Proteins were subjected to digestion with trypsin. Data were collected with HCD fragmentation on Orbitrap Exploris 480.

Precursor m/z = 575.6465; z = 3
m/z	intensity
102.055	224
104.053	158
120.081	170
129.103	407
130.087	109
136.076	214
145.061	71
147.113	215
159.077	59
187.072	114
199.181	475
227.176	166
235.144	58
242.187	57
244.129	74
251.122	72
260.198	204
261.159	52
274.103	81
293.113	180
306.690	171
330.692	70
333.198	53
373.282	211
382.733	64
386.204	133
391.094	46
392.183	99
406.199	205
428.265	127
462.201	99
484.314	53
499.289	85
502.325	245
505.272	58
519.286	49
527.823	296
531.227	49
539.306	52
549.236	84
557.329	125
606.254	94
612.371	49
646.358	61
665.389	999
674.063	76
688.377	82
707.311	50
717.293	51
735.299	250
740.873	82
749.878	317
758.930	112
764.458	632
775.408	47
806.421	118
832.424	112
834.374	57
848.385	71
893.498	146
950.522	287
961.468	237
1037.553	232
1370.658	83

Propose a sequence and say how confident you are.
- IIKDSMSGEVYELLK [confident, 99%]

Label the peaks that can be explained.
147.11 (y1) | 260.20 (y2) | 373.28 (y3) | 502.33 (y4) | 665.39 (y5) | 333.20 (y5++) | 764.46 (y6) | 382.73 (y6++) | 893.50 (y7) | 950.52 (y8) | 1037.55 (y9) | 519.29 (y9++) | 1370.66 (y12) | 749.88 (y13++) | 806.42 (y14++) | 227.18 (b2) | 557.33 (b5) | 688.38 (b6) | 775.41 (b7) | 832.42 (b8) | 961.47 (b9) | 129.10 (y1-H2O) | 130.09 (y1-NH3) | 242.19 (y2-H2O) | 484.31 (y4-H2O) | 740.87 (y13-H2O++) | 199.18 (a2) | 145.06 (SG internal) | 159.08 (GE-CO internal) | 187.07 (GE internal) | 244.13 (KD internal) | 274.10 (SGE internal) | 293.11 (YE internal) | 392.18 (EVY internal) | 406.20 (YEL internal) | 462.20 (KDSM internal) | 102.06 (imm E) | 104.05 (imm M) | 136.08 (imm Y)

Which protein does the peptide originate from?
GTP cyclohydrolase MptA (mptA, Q6M183, Methanococcus maripaludis), residues 224 to 238.

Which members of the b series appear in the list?
b2, b5, b6, b7, b8 and b9.

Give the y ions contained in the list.
y1, y2, y3, y4, y5, y6, y7, y8, y9, y12, y13 and y14.

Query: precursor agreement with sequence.
Calculation gives m/z 575.6428, hence an error of +6.4 ppm.